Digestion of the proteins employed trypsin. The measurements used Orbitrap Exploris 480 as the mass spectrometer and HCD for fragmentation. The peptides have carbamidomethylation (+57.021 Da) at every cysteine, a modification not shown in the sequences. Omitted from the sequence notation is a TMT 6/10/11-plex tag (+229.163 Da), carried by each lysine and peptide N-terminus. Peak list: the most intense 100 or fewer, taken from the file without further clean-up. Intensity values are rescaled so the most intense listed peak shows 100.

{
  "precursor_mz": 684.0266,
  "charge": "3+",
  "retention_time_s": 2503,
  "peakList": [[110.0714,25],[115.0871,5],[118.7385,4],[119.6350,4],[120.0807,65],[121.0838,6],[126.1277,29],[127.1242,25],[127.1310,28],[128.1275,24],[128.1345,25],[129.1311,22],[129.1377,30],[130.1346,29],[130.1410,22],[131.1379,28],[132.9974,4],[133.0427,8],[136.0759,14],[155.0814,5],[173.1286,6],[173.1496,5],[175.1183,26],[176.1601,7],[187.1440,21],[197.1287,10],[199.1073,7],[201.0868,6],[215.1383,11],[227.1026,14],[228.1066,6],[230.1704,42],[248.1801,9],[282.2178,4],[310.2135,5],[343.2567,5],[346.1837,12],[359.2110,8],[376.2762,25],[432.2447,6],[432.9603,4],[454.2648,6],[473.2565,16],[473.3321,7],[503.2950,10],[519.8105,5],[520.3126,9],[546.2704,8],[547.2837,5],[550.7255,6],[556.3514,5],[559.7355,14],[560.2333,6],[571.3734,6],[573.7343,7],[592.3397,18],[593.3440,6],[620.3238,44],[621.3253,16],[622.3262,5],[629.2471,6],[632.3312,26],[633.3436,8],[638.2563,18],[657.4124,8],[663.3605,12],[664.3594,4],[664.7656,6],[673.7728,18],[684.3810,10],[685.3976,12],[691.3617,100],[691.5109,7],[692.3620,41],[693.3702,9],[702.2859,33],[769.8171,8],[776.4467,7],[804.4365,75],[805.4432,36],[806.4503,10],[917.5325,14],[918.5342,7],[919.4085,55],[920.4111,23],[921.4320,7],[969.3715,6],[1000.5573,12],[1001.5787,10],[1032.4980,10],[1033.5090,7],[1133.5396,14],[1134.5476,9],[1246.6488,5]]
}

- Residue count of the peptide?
  Its length is 17 residues.

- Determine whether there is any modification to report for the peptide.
  No, none.

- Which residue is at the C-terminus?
  The residue is arginine (R).

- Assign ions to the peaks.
  y(1) +R 175.1183, y(5) 503.2950, y(6) +E 632.3312, y(9) +DGD 919.4085, y(10) +I 1032.4980, y(11) +T 1133.5396, y(12) +L 1246.6488, b(1) +E 359.2110, b(2) +N 473.2565, b(3) +F 620.3238, b(4) +A 691.3617, b(5) +I 804.4365, b(6) +L 917.5325, b(7)-H2O 1000.5573, a(3) 592.3397, a(5) 776.4467, internal-LT-CO 187.1440, internal-LT-H2O 197.1287, internal-EA 201.0868, internal-LT 215.1383, F immonium 120.0807, tag ion 230.1704, reporter 126.1277, reporter 127.1242, reporter 127.1310, reporter 128.1275, reporter 128.1345, reporter 129.1311, reporter 129.1377, reporter 130.1346, reporter 130.1410, reporter 131.1379, F immonium iso1 121.0838, a(3) iso1 593.3440, b(3) iso1 621.3253, b(3) iso2 622.3262, b(4) iso1 692.3620, b(4) iso2 693.3702, b(5) iso1 805.4432, b(5) iso2 806.4503, b(6) iso1 918.5342, y(9) iso1 920.4111, y(10) iso1 1033.5090, y(11) iso1 1134.5476

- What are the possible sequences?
  ENFAILTIDGDEASAVR
How sure: 99%